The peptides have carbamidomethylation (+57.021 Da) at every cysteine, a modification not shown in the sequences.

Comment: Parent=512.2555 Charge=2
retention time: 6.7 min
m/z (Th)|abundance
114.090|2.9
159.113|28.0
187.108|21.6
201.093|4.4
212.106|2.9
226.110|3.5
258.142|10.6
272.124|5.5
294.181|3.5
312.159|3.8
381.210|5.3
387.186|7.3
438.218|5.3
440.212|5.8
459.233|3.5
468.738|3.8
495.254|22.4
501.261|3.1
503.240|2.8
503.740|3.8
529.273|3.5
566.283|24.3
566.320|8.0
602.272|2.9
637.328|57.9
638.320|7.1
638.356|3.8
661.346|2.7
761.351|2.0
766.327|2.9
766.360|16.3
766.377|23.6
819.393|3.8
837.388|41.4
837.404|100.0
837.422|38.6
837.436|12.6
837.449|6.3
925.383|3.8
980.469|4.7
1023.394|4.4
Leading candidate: SVAEAAGGSFK
Confidence: 99%
Formula: C44H70N12O16; Calculated mass: 1022.5033 Da; Bonds covered: 8 of 10; Neutral mass: 1022.496 Da
Peak identities: 159.113 a2, 187.108 b2, 258.142 b3, 272.124 int(AEA), 294.181 y2, 381.210 y3, 387.186 b4, 440.212 b5-H2O, 468.738 y10^2, 495.254 y5, 503.740 precursor-NH3^2, 566.283 y6, 637.328 y7, 766.377 y8, 819.393 y9-H2O, 837.404 y9

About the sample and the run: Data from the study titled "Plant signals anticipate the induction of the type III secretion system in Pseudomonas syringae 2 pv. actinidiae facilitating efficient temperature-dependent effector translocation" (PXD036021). The sample derives from Pseudomonas syringae. For digestion, trypsin was used. Spectra from TripleTOF 5600.